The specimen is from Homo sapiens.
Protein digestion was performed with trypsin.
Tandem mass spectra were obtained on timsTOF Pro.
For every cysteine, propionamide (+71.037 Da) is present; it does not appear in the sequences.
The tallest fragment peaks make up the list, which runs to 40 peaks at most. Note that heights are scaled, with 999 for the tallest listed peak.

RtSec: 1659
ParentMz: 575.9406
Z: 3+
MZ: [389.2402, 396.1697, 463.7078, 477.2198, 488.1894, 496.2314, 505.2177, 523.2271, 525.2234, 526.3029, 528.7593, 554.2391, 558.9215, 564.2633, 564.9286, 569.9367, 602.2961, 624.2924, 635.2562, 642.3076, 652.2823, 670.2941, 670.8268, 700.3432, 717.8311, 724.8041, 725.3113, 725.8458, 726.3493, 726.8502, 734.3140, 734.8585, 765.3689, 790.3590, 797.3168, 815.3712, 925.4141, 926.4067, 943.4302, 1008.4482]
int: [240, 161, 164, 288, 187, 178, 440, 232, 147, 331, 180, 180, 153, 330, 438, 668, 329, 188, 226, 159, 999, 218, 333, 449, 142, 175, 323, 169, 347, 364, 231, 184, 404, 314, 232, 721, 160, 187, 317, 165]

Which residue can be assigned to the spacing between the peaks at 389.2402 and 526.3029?
The peaks are 137.0627 apart, matching histidine (H) with residue mass 137.0589.

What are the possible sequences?
EQQHFLQDCHELK (prob. 0.99)

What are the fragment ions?
389.2402 [y3] | 463.7078 [y7-NH3^2+] | 505.2177 [b4-H2O] | 523.2271 [b4] | 526.3029 [y4] | 528.7593 [y8^2+] | 554.2391 [int. CHEL] | 569.9367 [precursor-H2O^3+] | 602.2961 [y9^2+] | 652.2823 [b5-H2O] | 670.2941 [b5] | 670.8268 [y10^2+] | 700.3432 [y5] | 724.8041 [b11-H2O^2+] | 725.8458 [y11-H2O^2+] | 726.3493 [y11-NH3^2+] | 726.8502 [y11-NH3^2+ isotope] | 734.8585 [y11^2+] | 765.3689 [b6-H2O] | 790.3590 [b12^2+] | 815.3712 [y6] | 925.4141 [y7-H2O] | 926.4067 [y7-NH3] | 943.4302 [y7] | 1008.4482 [b8-H2O]

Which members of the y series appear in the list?
y3, y4, y5, y6, y7, y8, y9, y10 and y11.

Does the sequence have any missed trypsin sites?
The peptide contains none.

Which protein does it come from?
Spectrin beta chain, non-erythrocytic 2 (SPTBN2, O15020), residues 1279 to 1291.

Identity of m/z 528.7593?
m/z 528.7593 is due to y8^2+, that is, the last 8 residues (LQDCHELK), charge 2+.